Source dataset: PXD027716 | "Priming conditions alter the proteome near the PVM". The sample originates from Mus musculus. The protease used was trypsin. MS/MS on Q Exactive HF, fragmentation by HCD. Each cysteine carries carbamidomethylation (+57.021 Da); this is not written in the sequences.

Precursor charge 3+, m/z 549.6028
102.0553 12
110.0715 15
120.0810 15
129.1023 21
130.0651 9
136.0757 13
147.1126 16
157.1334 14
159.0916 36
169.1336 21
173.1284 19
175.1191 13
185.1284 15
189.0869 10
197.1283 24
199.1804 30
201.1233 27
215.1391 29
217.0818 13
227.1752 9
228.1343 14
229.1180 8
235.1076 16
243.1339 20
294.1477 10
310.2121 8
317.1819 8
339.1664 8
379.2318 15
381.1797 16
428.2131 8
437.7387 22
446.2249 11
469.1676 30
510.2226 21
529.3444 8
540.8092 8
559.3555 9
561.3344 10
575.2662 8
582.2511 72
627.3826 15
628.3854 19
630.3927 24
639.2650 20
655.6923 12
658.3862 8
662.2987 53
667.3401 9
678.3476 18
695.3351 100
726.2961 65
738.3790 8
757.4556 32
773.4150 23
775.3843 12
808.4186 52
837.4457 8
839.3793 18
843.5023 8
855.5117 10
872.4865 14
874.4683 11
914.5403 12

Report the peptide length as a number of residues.
It has 14 residues.

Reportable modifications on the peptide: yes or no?
Yes, as follows: oxidation on M13.

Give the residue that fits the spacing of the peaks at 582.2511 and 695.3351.
They sit 113.0840 apart, and that matches leucine or isoleucine (L/I) (residue mass 113.0841).

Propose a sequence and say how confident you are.
DSHELLLLSEESM[+15.9949]K
Confidence in the match: 99%

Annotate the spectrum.
102.0553 = E immonium, 110.0715 = H immonium, 129.1023 = y1-H2O, 147.1126 = y1, 294.1477 = y2, 317.1819 = y3-CH4SO, 339.1664 = b6-H2O++, 381.1797 = y3, 446.2249 = y4-CH4SO, 469.1676 = b4, 510.2226 = y4, 575.2662 = y5-CH4SO, 582.2511 = b5, 639.2650 = y5, 662.2987 = y6-CH4SO, 667.3401 = a6, 695.3351 = b6, 726.2961 = y6, 775.3843 = y7-CH4SO, 808.4186 = b7, 839.3793 = y7
Likely also present: ALANVATVLAR/2 at m/z 549.83, with 175.1191 = y1, 185.1284 = b2, 559.3555 = y5, 630.3927 = y6, 843.5023 = y8, 914.5403 = y9